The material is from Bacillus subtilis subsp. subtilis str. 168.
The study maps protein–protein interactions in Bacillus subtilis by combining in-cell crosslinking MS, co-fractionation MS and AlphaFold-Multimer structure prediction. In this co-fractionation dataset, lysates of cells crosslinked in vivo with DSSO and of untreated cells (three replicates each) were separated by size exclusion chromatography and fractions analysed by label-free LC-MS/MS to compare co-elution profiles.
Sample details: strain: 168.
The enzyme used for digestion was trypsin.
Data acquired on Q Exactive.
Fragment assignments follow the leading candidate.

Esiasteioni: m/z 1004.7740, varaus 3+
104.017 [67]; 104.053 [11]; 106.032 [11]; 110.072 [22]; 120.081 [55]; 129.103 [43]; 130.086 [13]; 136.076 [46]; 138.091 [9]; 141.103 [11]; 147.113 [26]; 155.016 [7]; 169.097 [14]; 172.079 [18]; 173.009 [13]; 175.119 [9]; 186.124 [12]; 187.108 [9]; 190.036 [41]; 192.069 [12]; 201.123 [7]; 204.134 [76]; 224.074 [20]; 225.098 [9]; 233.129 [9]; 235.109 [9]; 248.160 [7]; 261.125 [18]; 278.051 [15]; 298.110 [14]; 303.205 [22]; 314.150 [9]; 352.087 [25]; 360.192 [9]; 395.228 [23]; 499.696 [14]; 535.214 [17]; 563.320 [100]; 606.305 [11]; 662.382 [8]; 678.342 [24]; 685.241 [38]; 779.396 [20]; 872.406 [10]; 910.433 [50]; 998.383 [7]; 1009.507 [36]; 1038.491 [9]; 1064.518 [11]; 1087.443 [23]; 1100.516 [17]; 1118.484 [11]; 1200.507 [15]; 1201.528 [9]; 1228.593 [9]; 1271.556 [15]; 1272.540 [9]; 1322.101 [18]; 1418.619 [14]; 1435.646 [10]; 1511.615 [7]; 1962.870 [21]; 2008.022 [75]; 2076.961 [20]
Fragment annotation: no ion series assigned
Top hit: unassigned